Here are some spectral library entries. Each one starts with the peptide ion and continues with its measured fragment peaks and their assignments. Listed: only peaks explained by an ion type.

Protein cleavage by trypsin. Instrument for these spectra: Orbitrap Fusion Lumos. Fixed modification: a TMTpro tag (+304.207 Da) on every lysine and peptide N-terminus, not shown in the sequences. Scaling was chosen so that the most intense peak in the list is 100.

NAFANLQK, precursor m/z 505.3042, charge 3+
120.081 39 immonium F
200.139 6 int(NL-CO)
226.164 3 y_1++
228.134 3 int(NL)
281.679 8 y_2-NH3++
299.170 3 int(ANL)
305.214 9 tag ion
419.257 24 b_1+
451.319 74 y_1+
462.299 11 a_2+
490.294 100 b_2+
561.367 8 y_2-H2O+
562.351 26 y_2-NH3+
579.378 41 y_2+
609.367 15 a_3+
620.335 2 b_3-NH3+
637.362 60 b_3+
680.404 4 a_4+
692.462 8 y_3+
708.399 41 b_4+
794.446 8 a_5+
806.505 3 y_4+
822.442 45 b_5+
935.522 3 b_6+
Confidence: secure, 99%